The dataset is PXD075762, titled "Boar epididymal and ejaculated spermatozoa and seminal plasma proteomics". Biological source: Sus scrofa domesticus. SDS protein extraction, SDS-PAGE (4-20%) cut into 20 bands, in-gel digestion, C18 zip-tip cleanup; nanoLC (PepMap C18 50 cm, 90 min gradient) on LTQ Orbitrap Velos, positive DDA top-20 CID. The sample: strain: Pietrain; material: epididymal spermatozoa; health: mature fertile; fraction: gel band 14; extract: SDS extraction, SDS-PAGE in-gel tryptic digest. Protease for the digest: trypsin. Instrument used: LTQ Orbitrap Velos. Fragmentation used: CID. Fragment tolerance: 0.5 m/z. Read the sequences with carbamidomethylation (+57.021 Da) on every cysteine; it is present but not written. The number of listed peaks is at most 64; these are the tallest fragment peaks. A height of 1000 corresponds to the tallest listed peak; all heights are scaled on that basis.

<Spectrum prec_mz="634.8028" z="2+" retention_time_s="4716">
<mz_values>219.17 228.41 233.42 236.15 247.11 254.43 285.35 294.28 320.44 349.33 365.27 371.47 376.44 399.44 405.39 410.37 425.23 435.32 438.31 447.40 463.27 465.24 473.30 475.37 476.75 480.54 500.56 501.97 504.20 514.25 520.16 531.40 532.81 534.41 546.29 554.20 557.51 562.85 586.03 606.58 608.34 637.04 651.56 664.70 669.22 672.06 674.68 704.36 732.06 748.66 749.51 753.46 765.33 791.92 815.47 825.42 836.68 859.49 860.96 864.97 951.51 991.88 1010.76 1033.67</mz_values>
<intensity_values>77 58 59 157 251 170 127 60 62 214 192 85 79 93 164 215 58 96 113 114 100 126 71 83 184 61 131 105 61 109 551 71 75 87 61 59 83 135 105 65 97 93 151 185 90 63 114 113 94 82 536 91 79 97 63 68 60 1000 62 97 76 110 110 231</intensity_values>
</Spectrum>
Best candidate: VFYPELGNLGC
Posterior probability: 0.99
Mods: only the fixed ones
Chemical formula: C58H85N13O17S
Calculated monoisotopic mass: 1267.5907 Da
Error: +0.3 ppm
Share of listed intensity explained: 38%
Backbone bonds with an ion: 6 of 10
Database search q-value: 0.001
Observed mass: 1267.591 Da
Specificity: one end was not made by the enzyme
Residues the ladder does not order: V1-F2, P4-L6, G10-C11
Ion assignments: 859.49 is y(8); 520.16 is y(5); 749.51 is b(6); 247.11 is b(2); 1033.67 is b(9); 410.37 is b(3); 349.33 is y(3); 236.15 is y(2); 463.27 is y(4)